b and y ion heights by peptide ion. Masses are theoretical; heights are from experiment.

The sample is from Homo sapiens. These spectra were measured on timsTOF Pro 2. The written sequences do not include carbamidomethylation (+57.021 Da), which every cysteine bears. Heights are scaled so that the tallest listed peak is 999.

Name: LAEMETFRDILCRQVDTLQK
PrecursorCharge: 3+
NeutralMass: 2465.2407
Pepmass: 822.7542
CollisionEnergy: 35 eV
MZ: [1160.575,1147.589,1141.567,1096.546,1093.498,1077.046,989.480,987.558,978.471,822.370,818.403,687.382,604.330,489.303,314.171,275.171]
RelativeIntensity: [723,656,581,485,485,708,693,313,679,992,403,999,186,634,783,895]
ann: ["b19++","y9","y18++","b18++","b9","y17++","b16++","y8","b8","b7","b13++","y11++","y5","y4","b3","y2"]

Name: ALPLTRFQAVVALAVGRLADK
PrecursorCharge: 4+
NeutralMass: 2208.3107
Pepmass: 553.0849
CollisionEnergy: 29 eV
MZ: [1112.679,1013.610,829.489,758.452,507.309,262.140]
RelativeIntensity: [502,93,335,999,832,44]
ann: ["y11","y10","y8","y7","y10++","y2"]

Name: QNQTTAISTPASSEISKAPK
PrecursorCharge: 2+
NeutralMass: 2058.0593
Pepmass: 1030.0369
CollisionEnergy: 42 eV
MZ: [1486.811,1215.658,1114.610,844.416,757.384,573.263]
RelativeIntensity: [315,460,697,592,999,710]
ann: ["y15","y12","y11","b8","b7","b5"]

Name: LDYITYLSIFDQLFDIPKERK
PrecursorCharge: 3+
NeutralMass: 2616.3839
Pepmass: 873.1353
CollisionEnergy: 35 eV
MZ: [1472.731,1344.672,1252.657,1229.645,1195.144,1145.668,1113.612,1082.577,1057.070,1032.584,1006.546,969.493,925.015,882.461,868.473,824.956,770.488,769.377,768.414,694.880,657.404,637.367,606.313,573.338,505.266,392.182,385.748,303.214,229.118]
RelativeIntensity: [42,47,85,64,313,88,349,85,999,16,407,71,416,231,350,99,145,229,280,204,148,272,371,265,306,679,217,200,145]
ann: ["b12","b11","y20++","b10","y19++","y9","y18++","b9","y17++","y8","y16++","b8","y15++","b7","y14++","y13++","y6","b6","y12++","y11++","y5","y10++","b5","y9++","b4","b3","y6++","y2","b2"]

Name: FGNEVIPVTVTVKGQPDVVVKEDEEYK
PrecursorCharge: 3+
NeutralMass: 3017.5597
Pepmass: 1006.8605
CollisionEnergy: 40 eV
MZ: [1286.199,1236.665,1180.123,982.005,817.899,789.388,785.435,660.335,619.319,547.251,448.183]
RelativeIntensity: [490,293,751,420,579,477,993,617,744,999,554]
ann: ["y23++","y22++","y21++","y17++","y14++","y13++","b15++","b6","y10++","b5","b4"]

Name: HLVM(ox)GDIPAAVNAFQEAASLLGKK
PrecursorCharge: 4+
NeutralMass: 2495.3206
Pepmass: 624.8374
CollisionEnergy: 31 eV
MZ: [1376.753,1262.710,1191.673,1120.582,1044.605,1021.514,916.546,890.938,857.978,809.452,787.504,782.387,773.933,738.414,716.466,688.880,669.302,596.340,554.276,522.806,497.254,475.742,350.219,335.155,332.229,251.150]
RelativeIntensity: [37,237,226,233,226,148,152,307,292,418,292,307,355,300,215,999,396,529,366,104,144,359,548,266,444,67]
ann: ["y13","y12","y11","b11","y10","b10","y9","b17++","y17++","y16++","y8","b7","y15++","y14++","y7","y13++","b6","y11++","b5","y10++","b4","b9++","b3","b6++","y3","b2"]

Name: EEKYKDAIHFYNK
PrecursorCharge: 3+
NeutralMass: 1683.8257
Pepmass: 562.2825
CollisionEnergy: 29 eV
MZ: [1298.653,1135.589,1007.495,977.494,892.468,864.410,793.373,778.399,769.867,713.878,712.846,708.346,678.346,649.830,631.314,571.287,568.298,557.780,550.251,504.251,489.251,424.219,387.187,354.677,261.156,259.092]
RelativeIntensity: [167,141,353,297,252,557,371,498,327,542,483,999,416,609,460,539,301,320,371,639,320,334,364,698,160,227]
ann: ["y10","y9","y8","b8","y7","b7","b6","y12++","b12++","y11++","b11++","y5","b5","y10++","b10++","y4","y9++","b9++","b4","y8++","b8++","y3","b3","y5++","y2","b2"]

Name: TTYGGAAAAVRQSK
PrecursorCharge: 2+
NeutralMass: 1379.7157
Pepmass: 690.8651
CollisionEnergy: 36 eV
MZ: [1178.628,1019.527,1015.564,958.543,901.521,863.426,830.484,759.447,693.320,688.410,622.283,617.373,551.246,518.305,362.203,234.145]
RelativeIntensity: [478,264,657,392,621,614,714,143,378,999,757,450,500,364,714,863]
ann: ["y12","b11","y11","y10","y9","b10","y8","y7","b8","y6","b7","y5","b6","y4","y3","y2"]

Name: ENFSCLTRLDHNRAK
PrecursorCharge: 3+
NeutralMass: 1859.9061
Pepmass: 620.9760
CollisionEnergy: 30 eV
MZ: [866.439,857.908,822.389,809.418,751.308,740.380,735.883,692.367,625.353,618.788,612.352,555.810,504.732,488.294,478.193,391.161,313.180,244.093]
RelativeIntensity: [597,363,323,606,273,343,557,268,437,621,452,547,313,338,432,467,999,676]
ann: ["y14++","b14++","b13++","y13++","b6","y6","y12++","y11++","y5","b10++","y10++","y9++","b8++","y4","b4","b3","y5++","b2"]

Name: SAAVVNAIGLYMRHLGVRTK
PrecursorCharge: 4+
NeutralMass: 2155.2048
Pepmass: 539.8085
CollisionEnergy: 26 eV
MZ: [966.596,914.522,864.988,810.494,807.967,772.448,726.414,715.906,687.395,630.853,613.330,560.352,503.330,428.250,404.262,230.114]
RelativeIntensity: [283,274,372,403,397,381,645,999,320,320,307,95,298,209,224,544]
ann: ["y8","y16++","y15++","y7","y14++","y13++","b8","y12++","y11++","y10++","b7","y5","y4","b5","y3","b3"]

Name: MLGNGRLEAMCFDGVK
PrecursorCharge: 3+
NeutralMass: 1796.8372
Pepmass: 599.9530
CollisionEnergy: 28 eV
MZ: [1169.533,942.483,927.406,871.445,856.369,833.906,777.364,748.853,748.328,725.329,629.319,471.745]
RelativeIntensity: [302,290,349,424,488,859,662,540,569,470,999,825]
ann: ["y10","b9","y8","b8","y7","y15++","y14++","y13++","b13++","y6","b6","b9++"]

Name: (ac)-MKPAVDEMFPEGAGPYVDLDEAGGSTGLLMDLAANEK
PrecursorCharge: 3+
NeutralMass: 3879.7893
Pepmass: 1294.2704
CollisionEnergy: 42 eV
MZ: [1676.816,1675.269,1656.750,1547.773,1502.665,1419.715,1395.661,1362.693,1282.613,1275.661,1260.059,1218.584,1190.073,1141.547,1117.592,1091.490,1010.481,1004.508,944.422,931.429,891.424,774.390,760.384,738.872,645.357,569.312,532.273,461.235,390.198,302.153]
RelativeIntensity: [185,511,311,229,525,318,792,318,289,163,999,592,525,799,437,525,770,274,637,792,459,621,429,784,429,370,155,770,666,540]
ann: ["y17","b32++","y32++","y16","b14","y14","y28++","y13","y26++","y12","b24++","y24++","y23++","y22++","y10","b9","y20++","y9","b8","b17++","y8","y16++","y7","y15++","y6","b5","y5","y4","y3","b2"]